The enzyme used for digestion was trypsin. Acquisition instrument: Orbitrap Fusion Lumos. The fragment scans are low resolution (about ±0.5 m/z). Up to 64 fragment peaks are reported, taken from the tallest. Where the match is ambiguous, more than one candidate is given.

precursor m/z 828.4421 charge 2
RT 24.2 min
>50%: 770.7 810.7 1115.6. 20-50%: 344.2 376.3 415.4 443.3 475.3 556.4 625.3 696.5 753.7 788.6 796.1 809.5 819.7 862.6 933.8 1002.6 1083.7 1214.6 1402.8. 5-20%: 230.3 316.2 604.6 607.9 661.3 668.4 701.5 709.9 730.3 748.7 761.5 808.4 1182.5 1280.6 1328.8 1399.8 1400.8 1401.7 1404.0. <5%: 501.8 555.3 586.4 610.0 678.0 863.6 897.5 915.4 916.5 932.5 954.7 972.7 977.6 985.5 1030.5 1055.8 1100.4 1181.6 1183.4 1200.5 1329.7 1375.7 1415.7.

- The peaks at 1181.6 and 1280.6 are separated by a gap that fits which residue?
  Delta = 99.0; match: valine (V) (residue mass 99.1).

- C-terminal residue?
  Lysine, symbol K.

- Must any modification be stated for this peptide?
  Yes: a TMT 6/10/11-plex tag on the N-terminus, phosphorylation on S4 and a TMT 6/10/11-plex tag on K12.

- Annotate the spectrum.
  y1 +K(+229.16) 376.3
y2 +V 475.3
y4 +GE 661.3
y7 +GGS 862.6
y9 +S(+79.97)A 1100.4
b1 +(+229.16)-N 344.2
b2 +V 443.3
b3 +L 556.4
b10 1181.6
b11 +V 1280.6
y3-H2O 586.4
y5-H2O 730.3
y9-H3PO4 1002.6
y9-H3PO4++ 501.8
y10-H3PO4 1115.6
y11-H3PO4 1214.6
b4-H3PO4 625.3
b5-H3PO4 696.5
b8-H3PO4 897.5
b8-H2O 977.6
b9-H3PO4 954.7
b10-H3PO4 1083.7
a1 316.2
a2 415.4
prec-H2O++ 819.7
y7 M+1 863.6

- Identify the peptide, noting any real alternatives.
  (+229.16)-NVLS(+79.97)AGGSGEVK(+229.16) (prob. 0.99)

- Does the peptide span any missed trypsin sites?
  Zero.

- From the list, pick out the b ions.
  b1, b2, b3, b10 and b11.

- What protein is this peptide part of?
  Serine/threonine-protein kinase Nek1 (NEK1, Q96PY6), residues 411 to 422.

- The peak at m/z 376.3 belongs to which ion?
  The signal at m/z 376.3 is annotated y1: the last residue (K), charge 1+.